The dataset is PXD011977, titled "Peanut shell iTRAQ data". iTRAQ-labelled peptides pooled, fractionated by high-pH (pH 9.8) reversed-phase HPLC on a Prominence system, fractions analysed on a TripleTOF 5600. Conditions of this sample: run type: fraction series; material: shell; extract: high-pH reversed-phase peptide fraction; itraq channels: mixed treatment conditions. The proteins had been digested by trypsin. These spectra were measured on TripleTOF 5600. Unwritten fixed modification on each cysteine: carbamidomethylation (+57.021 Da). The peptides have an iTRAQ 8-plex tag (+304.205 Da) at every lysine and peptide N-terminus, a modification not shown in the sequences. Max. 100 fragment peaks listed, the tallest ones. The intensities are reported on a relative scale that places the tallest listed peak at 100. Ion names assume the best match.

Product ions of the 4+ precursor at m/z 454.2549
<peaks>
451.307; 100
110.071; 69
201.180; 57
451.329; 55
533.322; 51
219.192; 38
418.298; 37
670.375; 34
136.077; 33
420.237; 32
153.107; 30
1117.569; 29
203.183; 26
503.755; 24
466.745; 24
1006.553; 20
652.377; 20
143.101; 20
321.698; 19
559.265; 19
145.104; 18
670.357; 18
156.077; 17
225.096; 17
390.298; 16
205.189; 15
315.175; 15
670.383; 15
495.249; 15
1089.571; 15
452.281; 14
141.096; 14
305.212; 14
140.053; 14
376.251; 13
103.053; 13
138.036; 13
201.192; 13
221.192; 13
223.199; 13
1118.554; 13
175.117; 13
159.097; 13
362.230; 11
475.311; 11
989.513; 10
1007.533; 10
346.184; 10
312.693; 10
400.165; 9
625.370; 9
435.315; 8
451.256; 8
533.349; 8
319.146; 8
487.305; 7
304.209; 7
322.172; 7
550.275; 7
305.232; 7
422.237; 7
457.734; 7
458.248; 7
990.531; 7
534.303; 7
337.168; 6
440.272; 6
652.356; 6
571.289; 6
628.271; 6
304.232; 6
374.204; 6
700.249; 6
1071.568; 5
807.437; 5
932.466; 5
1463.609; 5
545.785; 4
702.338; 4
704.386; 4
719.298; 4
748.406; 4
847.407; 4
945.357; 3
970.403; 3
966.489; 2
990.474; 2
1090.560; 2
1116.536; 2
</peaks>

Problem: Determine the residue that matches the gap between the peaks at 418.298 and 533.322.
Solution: It works out to 115.024, which fits asparagine (N) with deamidation (residue mass 115.027).

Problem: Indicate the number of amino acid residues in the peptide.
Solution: It has 10 residues.

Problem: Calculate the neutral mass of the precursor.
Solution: The calculation (m/z − 1.00728) × 4 returns 1812.990 Da.

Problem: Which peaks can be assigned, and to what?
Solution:
immonium H	110.07
b(2)	533.32
b(1)	418.30
b(7)	1117.57
b(5)(2+)	466.75
b(3)-H2O	652.38
a(1)	390.30
b(3)	670.38
b(6)(2+)	495.25
a(7)	1089.57
tag ion	305.21
b(6)	989.51
internal N[Deamidated]HF	400.17
b(7)-H2O(2+)	550.28
b(5)-H2O(2+)	457.73
b(5)	932.47

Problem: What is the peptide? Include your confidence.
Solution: LN[Deamidated]HFDGQFVK
Confidence in the match: 95%

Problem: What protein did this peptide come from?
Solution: Protein disulfide-isomerase (Ahy_B08g094091, A0A444Y833), residues 285 to 294 (other genes whose proteins hold it: 1).

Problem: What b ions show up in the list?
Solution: b1, b2, b3, b5, b6 and b7.

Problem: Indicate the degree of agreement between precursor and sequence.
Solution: Against the calculated m/z of 454.2569, the error is -4.3 ppm.